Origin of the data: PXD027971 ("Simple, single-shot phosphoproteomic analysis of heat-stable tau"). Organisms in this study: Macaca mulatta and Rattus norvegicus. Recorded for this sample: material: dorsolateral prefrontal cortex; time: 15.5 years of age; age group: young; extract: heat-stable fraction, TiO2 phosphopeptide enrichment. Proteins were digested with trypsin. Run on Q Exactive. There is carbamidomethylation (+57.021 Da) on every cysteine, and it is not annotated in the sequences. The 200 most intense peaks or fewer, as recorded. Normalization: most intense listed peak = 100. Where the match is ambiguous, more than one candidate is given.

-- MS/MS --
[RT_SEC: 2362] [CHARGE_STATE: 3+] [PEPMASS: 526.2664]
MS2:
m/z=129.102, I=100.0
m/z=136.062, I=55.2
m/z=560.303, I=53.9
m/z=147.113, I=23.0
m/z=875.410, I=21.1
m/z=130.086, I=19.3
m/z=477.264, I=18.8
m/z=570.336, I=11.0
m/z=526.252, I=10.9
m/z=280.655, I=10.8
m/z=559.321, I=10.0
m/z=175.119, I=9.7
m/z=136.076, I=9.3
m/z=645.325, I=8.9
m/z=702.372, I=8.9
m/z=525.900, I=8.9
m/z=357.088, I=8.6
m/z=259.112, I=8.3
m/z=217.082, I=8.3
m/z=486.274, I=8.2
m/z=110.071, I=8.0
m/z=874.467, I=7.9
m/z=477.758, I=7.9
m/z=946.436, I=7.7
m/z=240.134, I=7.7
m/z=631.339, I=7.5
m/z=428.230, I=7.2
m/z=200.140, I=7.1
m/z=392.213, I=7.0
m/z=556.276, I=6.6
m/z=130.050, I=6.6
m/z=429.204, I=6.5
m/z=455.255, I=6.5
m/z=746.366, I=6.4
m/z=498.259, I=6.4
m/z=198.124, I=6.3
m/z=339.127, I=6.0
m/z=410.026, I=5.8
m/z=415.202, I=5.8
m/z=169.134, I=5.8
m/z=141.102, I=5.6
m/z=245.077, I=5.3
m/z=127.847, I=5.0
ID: KGEGTTATEAAPATGSK
Confidence: 90%
Competing matches: none close
Modified residues: none
Calculated monoisotopic mass: 1575.7740 Da
Cleavages seen: 7 of 16
Measured neutral mass: 1575.777 Da
Order not fixed by the main ion series: K1-A7, P12-A13, T14-S16
Annotation: y1-18 at 129.102 | y1-17 at 130.086 | y1 at 147.113 | AAP internal at 240.134 | y6^2 at 280.655 | y4 at 392.213 | b9-18^2 at 429.204 | b6-18 at 556.276 | y6 at 560.303 | y7 at 631.339 | b7 at 645.325 | y8 at 702.372 | b8 at 746.366 | b9 at 875.410